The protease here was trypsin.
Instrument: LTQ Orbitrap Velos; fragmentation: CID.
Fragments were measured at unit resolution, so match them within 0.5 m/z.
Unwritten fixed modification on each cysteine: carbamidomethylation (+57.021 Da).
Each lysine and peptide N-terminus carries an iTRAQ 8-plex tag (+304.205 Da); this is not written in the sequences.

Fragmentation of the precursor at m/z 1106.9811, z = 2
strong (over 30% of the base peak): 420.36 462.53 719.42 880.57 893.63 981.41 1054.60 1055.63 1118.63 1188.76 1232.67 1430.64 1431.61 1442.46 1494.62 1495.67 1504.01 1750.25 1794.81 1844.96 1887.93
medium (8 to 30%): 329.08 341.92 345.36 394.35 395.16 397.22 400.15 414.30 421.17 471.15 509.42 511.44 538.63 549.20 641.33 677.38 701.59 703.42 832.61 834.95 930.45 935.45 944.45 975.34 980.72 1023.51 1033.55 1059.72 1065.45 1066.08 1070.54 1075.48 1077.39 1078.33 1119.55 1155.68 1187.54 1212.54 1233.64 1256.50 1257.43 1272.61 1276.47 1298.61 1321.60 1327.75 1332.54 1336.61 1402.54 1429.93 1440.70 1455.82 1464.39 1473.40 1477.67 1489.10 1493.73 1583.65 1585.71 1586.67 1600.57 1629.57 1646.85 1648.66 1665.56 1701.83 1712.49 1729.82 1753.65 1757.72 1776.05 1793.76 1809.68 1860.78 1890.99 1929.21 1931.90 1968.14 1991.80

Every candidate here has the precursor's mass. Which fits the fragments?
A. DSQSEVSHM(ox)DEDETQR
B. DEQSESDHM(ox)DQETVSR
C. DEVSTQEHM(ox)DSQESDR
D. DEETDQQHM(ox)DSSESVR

Answer: B, DEQSESDHM(ox)DQETVSR. Number of matched b and y ions: 4 for A, 13 for B, 4 for C and 4 for D.

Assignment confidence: 99%
Peak assignments:
| m/z | ion |
|---|---|
| 420.36 | b(1) |
| 421.17 | b(1) 13C |
| 462.53 | y(4) |
| 549.20 | b(2) |
| 677.38 | b(3) |
| 719.42 | y(6) |
| 893.63 | b(5) |
| 980.72 | b(6) |
| 981.41 | y(8) |
| 1118.63 | y(9) |
| 1119.55 | y(9) 13C |
| 1232.67 | b(8) |
| 1477.67 | b(10)-NH3 |
| 1494.62 | b(10) |
| 1495.67 | b(10) 13C |
| 1646.85 | y(14)-H2O |
| 1793.76 | y(15) |